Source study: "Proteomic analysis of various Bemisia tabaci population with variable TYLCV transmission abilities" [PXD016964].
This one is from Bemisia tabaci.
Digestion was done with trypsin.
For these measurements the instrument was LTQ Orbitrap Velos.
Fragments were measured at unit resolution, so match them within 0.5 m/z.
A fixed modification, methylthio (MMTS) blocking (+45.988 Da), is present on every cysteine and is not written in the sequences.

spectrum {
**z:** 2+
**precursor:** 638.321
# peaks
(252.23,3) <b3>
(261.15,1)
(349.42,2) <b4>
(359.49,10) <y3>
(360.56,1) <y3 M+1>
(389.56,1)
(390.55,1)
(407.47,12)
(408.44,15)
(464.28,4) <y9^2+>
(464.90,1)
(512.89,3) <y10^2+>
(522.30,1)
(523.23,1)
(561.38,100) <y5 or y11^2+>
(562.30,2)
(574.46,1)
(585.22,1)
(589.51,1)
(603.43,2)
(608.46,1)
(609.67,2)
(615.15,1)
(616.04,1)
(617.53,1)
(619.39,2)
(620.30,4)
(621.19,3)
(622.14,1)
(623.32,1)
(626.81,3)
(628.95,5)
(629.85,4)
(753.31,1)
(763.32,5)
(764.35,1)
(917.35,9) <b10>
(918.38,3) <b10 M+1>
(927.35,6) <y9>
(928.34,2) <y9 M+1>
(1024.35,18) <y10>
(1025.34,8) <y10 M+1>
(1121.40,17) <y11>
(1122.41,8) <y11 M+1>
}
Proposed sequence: GPPPPPTASDPSR
Confidence: firm, 99%
Modifications: none
Elemental formula: C55H86N16O19
Organism: Bemisia tabaci